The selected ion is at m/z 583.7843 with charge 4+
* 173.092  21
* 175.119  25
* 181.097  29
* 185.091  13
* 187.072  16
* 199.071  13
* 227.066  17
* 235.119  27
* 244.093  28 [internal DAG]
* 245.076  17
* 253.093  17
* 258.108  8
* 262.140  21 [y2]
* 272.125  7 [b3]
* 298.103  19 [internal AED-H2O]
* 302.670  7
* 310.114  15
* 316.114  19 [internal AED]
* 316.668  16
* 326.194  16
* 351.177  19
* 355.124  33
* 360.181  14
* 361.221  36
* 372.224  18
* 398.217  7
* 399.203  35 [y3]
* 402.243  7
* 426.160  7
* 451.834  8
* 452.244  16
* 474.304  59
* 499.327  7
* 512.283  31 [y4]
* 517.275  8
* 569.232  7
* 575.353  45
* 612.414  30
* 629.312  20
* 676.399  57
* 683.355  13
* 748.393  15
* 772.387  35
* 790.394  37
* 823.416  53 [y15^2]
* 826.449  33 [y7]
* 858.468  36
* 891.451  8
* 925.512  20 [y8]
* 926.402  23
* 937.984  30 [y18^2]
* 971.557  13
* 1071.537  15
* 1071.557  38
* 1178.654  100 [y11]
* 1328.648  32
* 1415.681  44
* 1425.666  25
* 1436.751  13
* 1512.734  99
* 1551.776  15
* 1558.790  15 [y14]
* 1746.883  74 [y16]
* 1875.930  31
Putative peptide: AAEDAGATSADH[Carbamidomethyl]PGVVSNILHDK, probability 60%; AAEDAGATSAD[Carbamidomethyl]HPGVVSNILHDK, probability 10%; something unlisted, probability 30%
The fragments leave the site open.

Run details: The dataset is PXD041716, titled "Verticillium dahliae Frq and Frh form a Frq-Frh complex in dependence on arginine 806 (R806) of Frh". The sample material stems from Verticillium dahliae JR2. Experimental condition: strain: JR2; material: mycelium; medium: simulated xylem medium; time: 2 days; extract: GFP pull-down eluate. Digest: trypsin. The peptides were measured on Q Exactive HF. Note that fragments of known charge are reported as if singly charged.